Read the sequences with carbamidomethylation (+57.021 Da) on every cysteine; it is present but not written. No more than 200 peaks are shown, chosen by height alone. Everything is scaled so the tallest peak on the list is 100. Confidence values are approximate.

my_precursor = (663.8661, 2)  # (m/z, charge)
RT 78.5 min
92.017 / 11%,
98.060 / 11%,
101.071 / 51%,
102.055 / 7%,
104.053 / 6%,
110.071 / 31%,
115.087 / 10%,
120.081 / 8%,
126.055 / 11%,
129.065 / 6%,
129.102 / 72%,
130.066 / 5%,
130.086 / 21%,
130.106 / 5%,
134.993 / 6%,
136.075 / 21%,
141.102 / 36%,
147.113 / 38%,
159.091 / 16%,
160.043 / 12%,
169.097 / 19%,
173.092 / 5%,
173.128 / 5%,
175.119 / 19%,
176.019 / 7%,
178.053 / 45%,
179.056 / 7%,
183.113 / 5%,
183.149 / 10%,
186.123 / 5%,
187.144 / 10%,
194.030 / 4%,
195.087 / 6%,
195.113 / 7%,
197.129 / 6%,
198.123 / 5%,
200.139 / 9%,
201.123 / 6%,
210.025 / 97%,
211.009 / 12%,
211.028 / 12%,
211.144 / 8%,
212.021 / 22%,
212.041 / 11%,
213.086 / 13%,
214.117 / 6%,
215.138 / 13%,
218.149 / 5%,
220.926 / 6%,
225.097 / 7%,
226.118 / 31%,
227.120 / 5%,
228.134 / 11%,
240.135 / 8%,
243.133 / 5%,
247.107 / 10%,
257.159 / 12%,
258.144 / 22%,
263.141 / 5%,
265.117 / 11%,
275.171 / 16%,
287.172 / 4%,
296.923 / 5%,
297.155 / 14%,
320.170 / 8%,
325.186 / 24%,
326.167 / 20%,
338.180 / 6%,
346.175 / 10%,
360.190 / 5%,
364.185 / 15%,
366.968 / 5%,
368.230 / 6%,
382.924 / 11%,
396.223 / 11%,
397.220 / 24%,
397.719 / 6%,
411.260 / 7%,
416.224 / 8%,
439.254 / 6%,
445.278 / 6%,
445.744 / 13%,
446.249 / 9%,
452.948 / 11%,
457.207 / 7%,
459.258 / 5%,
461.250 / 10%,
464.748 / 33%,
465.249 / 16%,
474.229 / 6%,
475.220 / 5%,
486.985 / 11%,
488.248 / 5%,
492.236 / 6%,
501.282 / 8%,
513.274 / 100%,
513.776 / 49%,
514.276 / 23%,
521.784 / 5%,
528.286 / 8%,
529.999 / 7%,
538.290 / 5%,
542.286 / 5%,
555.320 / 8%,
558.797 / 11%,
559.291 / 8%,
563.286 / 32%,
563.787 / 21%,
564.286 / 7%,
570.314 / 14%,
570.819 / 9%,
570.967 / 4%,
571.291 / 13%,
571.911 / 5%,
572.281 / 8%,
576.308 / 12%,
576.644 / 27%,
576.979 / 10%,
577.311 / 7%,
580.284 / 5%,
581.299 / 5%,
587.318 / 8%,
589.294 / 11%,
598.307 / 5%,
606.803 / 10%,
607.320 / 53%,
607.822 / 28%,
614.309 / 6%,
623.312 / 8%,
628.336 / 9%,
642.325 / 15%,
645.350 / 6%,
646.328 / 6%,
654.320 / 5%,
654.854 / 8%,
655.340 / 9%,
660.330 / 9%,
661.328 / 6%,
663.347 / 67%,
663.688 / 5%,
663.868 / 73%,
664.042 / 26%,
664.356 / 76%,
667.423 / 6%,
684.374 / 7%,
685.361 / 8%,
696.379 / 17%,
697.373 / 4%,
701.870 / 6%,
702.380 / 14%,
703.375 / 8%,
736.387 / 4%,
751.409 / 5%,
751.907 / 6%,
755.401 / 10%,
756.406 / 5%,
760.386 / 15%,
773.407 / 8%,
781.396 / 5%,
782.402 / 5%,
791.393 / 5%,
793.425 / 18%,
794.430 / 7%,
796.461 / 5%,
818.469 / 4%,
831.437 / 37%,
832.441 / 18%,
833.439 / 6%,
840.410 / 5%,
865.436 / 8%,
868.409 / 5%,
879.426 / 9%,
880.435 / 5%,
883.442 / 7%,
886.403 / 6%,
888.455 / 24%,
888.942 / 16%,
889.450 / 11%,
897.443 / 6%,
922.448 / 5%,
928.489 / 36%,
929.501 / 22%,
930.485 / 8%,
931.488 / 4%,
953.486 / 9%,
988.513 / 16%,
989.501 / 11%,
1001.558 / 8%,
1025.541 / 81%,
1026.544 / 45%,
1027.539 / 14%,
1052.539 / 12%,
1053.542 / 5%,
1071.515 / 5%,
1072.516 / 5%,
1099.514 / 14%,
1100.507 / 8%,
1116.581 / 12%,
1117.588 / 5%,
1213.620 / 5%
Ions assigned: y1+ = 147.113, y2+ = 275.171, y4+ = 445.278, y6+ = 645.350, y7+ = 760.386, y9+ = 1001.558, y9++ = 501.282, y10+ = 1116.581, y10++ = 558.797, y11+ = 1213.620, y11++ = 607.320, b2+ = 211.144, b3+ = 326.167, b4+ = 439.254, b9+ = 953.486, y1-H2O+ = 129.102, y1-NH3+ = 130.086, y2-H2O+ = 257.159, y2-NH3+ = 258.144, y6-NH3+ = 628.336, y11-H2O++ = 598.307, b7-NH3+ = 736.387, b8-NH3+ = 865.436, a2+ = 183.149, a4+ = 411.260, precursor-H2O++ = 654.854, precursor-NH3++ = 655.340, precursor++ = 663.868, imm Q = 101.071, imm E = 102.055, y1-H2O+ isotope = 130.106, y11++ isotope = 607.822, y10+ isotope = 1117.588
Peptide call: LPDLKDAEAVQK, near certain, 99%
PTMs: none
Formula: C58H99N15O20
Theoretical neutral mass: 1325.7191 Da
Precursor mass error: -1.1 ppm
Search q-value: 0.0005
Stretches of unproven order: A7-E8
Likely co-fragmented peptide: ISHGEVLEWQK [z=2] - b2+ = 201.123, b3+ = 338.180, y3+ = 461.250, b6+ = 623.312, y5+ = 703.375, y7+ = 931.488

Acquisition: Species in the dataset: Homo sapiens and Mus musculus. The digestion used trypsin. Measurements were performed with Q Exactive as the instrument.